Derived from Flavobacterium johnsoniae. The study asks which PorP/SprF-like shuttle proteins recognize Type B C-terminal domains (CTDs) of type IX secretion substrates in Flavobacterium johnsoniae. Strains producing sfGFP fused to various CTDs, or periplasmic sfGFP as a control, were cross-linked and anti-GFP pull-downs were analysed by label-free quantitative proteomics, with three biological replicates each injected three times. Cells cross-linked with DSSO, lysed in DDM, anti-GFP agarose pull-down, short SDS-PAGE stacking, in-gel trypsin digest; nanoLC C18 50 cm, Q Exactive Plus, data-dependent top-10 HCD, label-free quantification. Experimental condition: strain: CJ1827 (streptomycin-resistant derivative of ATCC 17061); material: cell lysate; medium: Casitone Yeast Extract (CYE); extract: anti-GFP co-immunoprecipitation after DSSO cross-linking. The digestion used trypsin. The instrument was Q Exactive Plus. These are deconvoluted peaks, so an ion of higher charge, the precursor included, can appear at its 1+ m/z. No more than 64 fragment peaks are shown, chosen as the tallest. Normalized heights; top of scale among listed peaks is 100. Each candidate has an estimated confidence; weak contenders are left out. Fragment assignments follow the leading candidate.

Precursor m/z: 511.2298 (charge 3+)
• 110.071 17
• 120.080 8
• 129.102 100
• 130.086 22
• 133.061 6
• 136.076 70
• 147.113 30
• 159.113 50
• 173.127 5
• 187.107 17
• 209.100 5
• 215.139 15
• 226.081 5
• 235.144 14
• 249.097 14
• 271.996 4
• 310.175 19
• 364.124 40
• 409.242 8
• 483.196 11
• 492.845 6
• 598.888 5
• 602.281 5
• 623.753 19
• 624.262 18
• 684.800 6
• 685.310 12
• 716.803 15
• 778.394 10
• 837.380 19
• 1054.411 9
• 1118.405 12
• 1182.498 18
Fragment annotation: 147.113 y1 +K, 310.175 y2 +Y, 409.242 y3 +V, 1118.405 y9, 623.753 y10++ +K, 716.803 y12++ +SV, 187.107 b2 +VS, 129.102 y1-H2O, 130.086 y1-NH3, 1054.411 y9-CH4SO, 1182.498 y10-CH4SO, 684.800 y12-CH4SO++, 159.113 a2, 136.076 imm(Y)
Best candidate: VSVKGDDM(+15.99)C(+57.02)DVYK - 99%
Explained intensity: 64%
Bond coverage: 7 of 12
Measured neutral mass: 1530.668 Da
Order taken from the database: G5-D10